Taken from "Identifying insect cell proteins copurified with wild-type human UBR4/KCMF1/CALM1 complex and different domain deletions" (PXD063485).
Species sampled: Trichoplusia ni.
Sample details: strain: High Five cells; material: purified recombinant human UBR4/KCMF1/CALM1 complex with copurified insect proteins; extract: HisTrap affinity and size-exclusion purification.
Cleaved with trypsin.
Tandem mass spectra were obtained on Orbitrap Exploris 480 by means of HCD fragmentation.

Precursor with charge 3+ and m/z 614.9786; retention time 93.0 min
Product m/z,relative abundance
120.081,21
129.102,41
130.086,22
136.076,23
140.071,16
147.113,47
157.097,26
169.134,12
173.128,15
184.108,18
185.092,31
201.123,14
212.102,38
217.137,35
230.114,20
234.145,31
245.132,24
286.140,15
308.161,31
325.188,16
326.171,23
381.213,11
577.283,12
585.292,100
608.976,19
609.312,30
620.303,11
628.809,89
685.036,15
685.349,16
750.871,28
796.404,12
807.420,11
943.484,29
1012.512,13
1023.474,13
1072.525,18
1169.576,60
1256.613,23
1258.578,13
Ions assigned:
120.08,immonium F
129.10,y1-18
130.09,y1-17
147.11,y1
157.10,int SP-28
173.13,int LS-28
185.09,int SP
201.12,int LS
212.10,b2-18
217.14,int IM-28
230.11,b2
234.15,y2
245.13,int IM
325.19,b3-18
326.17,b3-17
585.29,y9^2
608.98,precursor-18^3
609.31,precursor-18^3 iso1
628.81,y10^2
685.35,y11^2
750.87,y12^2
807.42,y13^2
943.48,y7
1072.53,y8
1169.58,y9
1256.61,y10
First choice: QTIMLSPEFQRFMSK (confidence 99%)
Modified residues: none | Error: -1.5 ppm | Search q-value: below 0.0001 | Source protein: Cytoplasmic dynein 1 intermediate chain isoform X1 (LOC113501446, A0A7E5WDY2) | Location: 248-262 | Protein's organism: Trichoplusia ni | Precursor neutral mass: 1841.914 Da | Stretches of unproven order: Q1-T2, F9-M13